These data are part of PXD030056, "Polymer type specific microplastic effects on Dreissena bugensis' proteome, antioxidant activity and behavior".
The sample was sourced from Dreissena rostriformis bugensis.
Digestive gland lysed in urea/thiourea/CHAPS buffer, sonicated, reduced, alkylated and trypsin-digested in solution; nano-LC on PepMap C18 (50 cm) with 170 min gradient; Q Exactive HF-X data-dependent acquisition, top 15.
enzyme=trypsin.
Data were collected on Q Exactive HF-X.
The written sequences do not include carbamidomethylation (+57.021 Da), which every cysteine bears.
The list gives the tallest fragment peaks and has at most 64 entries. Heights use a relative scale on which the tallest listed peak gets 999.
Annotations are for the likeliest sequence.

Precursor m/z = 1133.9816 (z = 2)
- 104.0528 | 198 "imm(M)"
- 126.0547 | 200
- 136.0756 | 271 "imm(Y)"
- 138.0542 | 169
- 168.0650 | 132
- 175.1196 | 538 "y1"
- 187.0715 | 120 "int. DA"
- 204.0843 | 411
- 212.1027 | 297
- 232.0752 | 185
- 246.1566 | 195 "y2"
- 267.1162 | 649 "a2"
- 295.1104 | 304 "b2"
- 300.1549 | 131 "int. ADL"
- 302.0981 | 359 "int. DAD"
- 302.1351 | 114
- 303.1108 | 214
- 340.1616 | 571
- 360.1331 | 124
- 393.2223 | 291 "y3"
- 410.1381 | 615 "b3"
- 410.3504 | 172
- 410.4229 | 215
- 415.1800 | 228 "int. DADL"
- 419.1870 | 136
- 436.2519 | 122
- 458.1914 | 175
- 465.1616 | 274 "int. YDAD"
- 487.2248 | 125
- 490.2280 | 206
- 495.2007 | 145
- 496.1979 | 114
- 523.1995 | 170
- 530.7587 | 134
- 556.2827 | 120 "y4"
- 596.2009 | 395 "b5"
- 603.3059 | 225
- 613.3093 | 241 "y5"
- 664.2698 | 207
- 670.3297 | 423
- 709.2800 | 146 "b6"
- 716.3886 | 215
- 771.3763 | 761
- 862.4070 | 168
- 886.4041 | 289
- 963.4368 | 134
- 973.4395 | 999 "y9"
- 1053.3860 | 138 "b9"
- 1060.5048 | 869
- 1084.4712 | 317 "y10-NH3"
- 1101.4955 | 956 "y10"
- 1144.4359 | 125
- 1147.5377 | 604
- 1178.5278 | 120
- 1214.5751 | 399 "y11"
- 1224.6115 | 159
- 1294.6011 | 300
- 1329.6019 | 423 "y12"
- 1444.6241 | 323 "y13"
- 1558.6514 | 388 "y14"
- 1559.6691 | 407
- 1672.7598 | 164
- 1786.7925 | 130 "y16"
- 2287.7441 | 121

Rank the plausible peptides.
MYDADLNDDIQGDTSGYFAR 99%

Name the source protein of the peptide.
Annexin (DPMN_157231, A0A9D4EHH8, Dreissena polymorpha), residues 130 to 149.